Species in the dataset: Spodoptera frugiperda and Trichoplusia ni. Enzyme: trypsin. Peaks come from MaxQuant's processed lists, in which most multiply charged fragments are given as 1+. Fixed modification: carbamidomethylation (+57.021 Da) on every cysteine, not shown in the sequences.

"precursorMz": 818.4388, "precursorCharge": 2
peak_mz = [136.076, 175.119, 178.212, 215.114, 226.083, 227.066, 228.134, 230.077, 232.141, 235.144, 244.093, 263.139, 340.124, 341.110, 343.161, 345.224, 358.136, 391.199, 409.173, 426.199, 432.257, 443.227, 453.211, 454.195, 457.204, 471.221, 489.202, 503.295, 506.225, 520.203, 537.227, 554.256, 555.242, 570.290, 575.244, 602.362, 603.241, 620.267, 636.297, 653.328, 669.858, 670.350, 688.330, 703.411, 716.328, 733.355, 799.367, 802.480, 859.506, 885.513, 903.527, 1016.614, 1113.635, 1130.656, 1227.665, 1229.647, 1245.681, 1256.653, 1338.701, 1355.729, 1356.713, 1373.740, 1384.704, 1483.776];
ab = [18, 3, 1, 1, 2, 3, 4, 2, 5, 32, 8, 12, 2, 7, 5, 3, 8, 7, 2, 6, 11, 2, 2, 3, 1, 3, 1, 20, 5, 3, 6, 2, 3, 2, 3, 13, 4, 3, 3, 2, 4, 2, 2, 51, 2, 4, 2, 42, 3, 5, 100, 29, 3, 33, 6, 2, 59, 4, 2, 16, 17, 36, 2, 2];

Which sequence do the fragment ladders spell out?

A neutral mass of 1634.863 Da follows from the precursor at m/z 818.4388 with charge 2+.

With water plus a proton (19.018) as the starting point, the y ladder from the C-terminus reads:
y1 175.119: +156.101 = R
y2 232.141: +57.022 = G
y3 345.224: +113.083 = L/I
y4 432.257: +87.033 = S
y5 503.295: +71.038 = A
y6 602.362: +99.067 = V
y7 703.411: +101.049 = T
y8 802.480: +99.069 = V
y9 903.527: +101.047 = T
y10 1016.614: +113.087 = L/I
y11 1130.656: +114.042 = N
y12 1245.681: +115.025 = D
y13 1373.740: +128.059 = Q
Final y -> MH+: 262.13 = possibly V + Y

b series, N-terminal end first, starting from the mass of a proton (1.007):
b2 263.139: +262.132 = possibly V + Y
b3 391.199: +128.060 = Q
b4 506.225: +115.026 = D
b5 620.267: +114.042 = N
b6 733.355: +113.088 = L/I

That gives [262.132]QDNLTVTVASLGR; these steps do not settle the rest. Read L as L or I.

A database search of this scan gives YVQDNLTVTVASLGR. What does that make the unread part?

262.132 Da is YV, whose residues add up to 262.132.
Calculated mass 1634.863 Da; observed 1634.863 Da.

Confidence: 99%
Peaks accounted for:
136.08 → immonium Y
175.12 → y1+
215.11 → y2-NH3+
228.13 → int(VQ)
230.08 → int(DN)
232.14 → y2+
235.14 → a2+
244.09 → int(QD)
263.14 → b2+
343.16 → int(VQD)
345.22 → y3+
358.14 → int(QDN)
391.20 → b3+
432.26 → y4+
457.20 → int(VQDN)
471.22 → int(QDNL)
489.20 → b4-NH3+
503.30 → y5+
506.23 → b4+
602.36 → y6+
603.24 → b5-NH3+
620.27 → b5+
703.41 → y7+
716.33 → b6-NH3+
733.36 → b6+
802.48 → y8+
885.51 → y9-H2O+
903.53 → y9+
1016.61 → y10+
1113.64 → y11-NH3+
1130.66 → y11+
1227.67 → y12-H2O+
1245.68 → y12+
1355.73 → y13-H2O+
1356.71 → y13-NH3+
1373.74 → y13+